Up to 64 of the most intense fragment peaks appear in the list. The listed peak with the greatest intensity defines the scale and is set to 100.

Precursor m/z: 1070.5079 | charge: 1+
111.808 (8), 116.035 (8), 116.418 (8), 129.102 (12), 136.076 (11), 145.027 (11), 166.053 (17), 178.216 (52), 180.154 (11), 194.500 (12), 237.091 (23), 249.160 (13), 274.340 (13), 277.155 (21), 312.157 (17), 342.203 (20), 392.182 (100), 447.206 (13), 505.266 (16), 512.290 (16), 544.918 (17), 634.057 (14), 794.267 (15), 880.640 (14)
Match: IYDLLDTAM(ox) [98%]
Elemental formula: C47H75N9O17S
Calculated mass: 1069.5002 Da
Precursor error: +0.4 ppm
Protein: GPI-anchor transamidase component PIGT (PIGT, Q969N2)
Protein positions: 317-325
Taxon: Homo sapiens
Observed mass: 1069.501 Da
Annotation: 392.18 is b3 | 237.09 is y2 | 277.16 is b2 | 342.20 is internal DLL | 166.05 is y1 | 505.27 is b4 | 249.16 is a2 | 136.08 is Imm-Y

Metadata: Source organism: Homo sapiens. Note that the peptides were measured with no protease digestion. Instrument used: Orbitrap Fusion Lumos. Fragmentation used: HCD.